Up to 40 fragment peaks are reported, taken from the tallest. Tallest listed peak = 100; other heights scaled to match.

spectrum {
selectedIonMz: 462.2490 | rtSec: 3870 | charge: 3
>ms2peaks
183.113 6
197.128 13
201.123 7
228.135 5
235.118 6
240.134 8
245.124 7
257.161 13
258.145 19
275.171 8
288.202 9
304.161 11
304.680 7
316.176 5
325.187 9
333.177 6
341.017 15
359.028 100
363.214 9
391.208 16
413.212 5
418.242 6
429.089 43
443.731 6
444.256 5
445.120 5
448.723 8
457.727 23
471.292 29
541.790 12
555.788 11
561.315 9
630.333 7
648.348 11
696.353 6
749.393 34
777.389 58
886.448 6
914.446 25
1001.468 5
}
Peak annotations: y2 (275.171) | y4 (471.292) | y5++ (304.680) | b3 (391.208) | b5 (561.315) | b6 (648.348) | b7 (777.389) | b8 (914.446) | b8++ (457.727) | b10++ (555.788) | y2-H2O (257.161) | y2-NH3 (258.145) | b6-H2O (630.333) | b8-H2O++ (448.723) | a3 (363.214) | a7 (749.393) | a8 (886.448) | int(PV) (197.128) | int(VQ) (228.135) | int(HP) (235.118) | int(PVQ) (325.187)
Best candidate: RSFLGSEHPVQK (99%)
Elemental formula: C61H97N19O18
Mass error: -0.5 ppm
Matched intensity: 55%
Cleavages seen: 6 of 11
Source protein: Phenylalanine--tRNA ligase alpha subunit (pheS, Q8KAM6)
Protein positions: 96-107
Taxon: Chlorobaculum tepidum
Measured neutral mass: 1383.725 Da

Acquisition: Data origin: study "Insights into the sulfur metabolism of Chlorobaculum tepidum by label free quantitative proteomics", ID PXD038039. Origin (species): Chlorobaculum tepidum TLS. Recorded for this sample: material: whole cell lysate; time: 20 hours post incubation. The peptides come from proteins digested with trypsin. How were the ions fragmented? By HCD.